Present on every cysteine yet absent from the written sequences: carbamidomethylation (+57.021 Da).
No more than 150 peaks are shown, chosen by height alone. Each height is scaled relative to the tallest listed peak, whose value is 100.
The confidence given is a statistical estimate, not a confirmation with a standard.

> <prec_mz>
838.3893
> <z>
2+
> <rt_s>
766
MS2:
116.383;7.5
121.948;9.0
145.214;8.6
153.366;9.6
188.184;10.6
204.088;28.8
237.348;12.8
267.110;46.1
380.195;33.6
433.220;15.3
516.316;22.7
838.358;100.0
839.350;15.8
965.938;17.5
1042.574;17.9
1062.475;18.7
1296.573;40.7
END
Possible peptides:
1. EHIPHTEQQDQEGK: weak
Precursor neutral mass: 1674.764 Da
Annotated peaks: 1062.48: y9, 1296.57: y11 +PH, 267.11: b2 +EH, 380.20: b3 +I

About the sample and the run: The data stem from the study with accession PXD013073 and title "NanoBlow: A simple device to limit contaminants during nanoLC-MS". The biological source of the sample is Mus musculus. Experimental condition: material: brain tryptic digest; dose: 100 ng peptide injected. Peptides were generated by digestion with trypsin. Instrument and fragmentation method: Q Exactive, HCD.